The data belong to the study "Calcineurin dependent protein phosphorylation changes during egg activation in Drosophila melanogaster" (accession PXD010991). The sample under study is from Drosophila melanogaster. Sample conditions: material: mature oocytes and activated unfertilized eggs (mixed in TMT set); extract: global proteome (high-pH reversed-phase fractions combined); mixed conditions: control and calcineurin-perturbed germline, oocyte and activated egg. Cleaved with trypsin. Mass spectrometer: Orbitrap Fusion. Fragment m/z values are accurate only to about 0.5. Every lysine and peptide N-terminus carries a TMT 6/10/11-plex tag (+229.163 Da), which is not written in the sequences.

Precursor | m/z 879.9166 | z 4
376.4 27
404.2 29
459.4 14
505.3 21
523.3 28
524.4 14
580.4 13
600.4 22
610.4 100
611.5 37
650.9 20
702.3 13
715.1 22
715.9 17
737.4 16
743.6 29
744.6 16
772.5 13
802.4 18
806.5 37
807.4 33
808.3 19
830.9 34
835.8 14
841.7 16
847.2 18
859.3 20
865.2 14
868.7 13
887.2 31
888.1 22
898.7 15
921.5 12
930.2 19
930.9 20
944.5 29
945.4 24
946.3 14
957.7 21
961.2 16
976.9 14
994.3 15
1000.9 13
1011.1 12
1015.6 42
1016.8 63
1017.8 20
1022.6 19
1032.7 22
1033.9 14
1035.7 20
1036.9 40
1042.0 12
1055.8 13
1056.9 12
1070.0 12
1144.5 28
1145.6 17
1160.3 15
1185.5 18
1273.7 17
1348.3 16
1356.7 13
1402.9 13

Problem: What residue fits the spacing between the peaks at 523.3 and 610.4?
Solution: Subtraction gives 87.1, which matches the residue mass of serine (S) (87.0).

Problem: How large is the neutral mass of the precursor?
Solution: Result 3515.637 Da; calc: (m/z − 1.00728) × 4.

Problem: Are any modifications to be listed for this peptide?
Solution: Yes, the peptide carries phosphorylation on S23.

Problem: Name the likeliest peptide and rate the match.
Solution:
- EEENAAAAEEEAGEISATGGATS[Phospho]PEPVSFK [probable]
- EEENAAAAEEEAGEISATGGAT[Phospho]SPEPVSFK [unlikely]

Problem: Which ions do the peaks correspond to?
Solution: 376.4: y1, 505.3: y2-18, 523.3: y2, 600.4: y8^2+, 610.4: y3, 611.5: y3 isotope, 650.9: y9^2+, 715.1: y11^2+, 743.6: y12^2+, 802.4: b5, 806.5: y5, 887.2: b15^2+, 944.5: b7, 994.3: y17^2+, 1015.6: b8, 1016.8: b18^2+, 1022.6: y18^2+, 1032.7: y7, 1033.9: y7 isotope, 1144.5: b9, 1145.6: b9 isotope

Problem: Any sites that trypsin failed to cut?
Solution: None.